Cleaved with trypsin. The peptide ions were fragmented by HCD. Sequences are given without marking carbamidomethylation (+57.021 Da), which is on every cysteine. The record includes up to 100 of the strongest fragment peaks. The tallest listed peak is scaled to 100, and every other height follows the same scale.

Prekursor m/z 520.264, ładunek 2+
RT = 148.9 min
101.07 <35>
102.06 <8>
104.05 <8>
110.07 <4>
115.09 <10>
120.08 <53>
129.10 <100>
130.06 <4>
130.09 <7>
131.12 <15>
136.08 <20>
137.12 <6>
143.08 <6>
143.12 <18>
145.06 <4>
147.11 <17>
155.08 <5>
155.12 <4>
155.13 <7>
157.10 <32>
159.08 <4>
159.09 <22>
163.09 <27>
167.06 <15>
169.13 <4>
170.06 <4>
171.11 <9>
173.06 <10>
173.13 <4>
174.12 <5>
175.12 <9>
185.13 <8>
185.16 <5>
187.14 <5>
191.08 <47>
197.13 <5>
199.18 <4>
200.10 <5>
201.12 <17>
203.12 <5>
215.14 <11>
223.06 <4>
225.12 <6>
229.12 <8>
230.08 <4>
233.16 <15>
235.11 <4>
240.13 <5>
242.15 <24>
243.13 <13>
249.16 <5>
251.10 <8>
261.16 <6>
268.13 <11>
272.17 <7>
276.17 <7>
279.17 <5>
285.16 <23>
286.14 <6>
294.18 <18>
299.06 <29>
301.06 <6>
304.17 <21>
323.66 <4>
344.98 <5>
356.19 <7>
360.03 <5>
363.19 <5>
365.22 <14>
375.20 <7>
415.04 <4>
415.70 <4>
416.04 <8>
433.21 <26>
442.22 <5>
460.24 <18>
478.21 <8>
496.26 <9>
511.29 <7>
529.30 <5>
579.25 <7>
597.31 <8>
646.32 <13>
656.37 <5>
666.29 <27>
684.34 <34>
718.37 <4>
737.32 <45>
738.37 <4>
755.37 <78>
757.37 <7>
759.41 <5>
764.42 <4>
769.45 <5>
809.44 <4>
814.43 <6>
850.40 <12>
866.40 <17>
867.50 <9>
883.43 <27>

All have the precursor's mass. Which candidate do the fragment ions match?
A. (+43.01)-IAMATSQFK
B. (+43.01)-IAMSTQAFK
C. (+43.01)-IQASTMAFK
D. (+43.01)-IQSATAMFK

Pick C, (+43.01)-IQASTMAFK.

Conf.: 0.99
Peak labels: a1 = 129.10 | y7 = 755.37 | immonium F = 120.08 | immonium Q = 101.07 | y6 = 684.34 | b1 = 157.10 | y8 = 883.43 | y8-H2O^2 = 433.21 | b2 = 285.16 | y2 = 294.18 | y1 = 147.11 | y8-NH3 = 866.40 | y3 = 365.22 | b2-NH3 = 268.13 | y4 = 496.26 | immonium M = 104.05 | y5 = 597.31 | y2-H2O = 276.17 | y1-NH3 = 130.09 | b3 = 356.19 | y8^2 = 442.22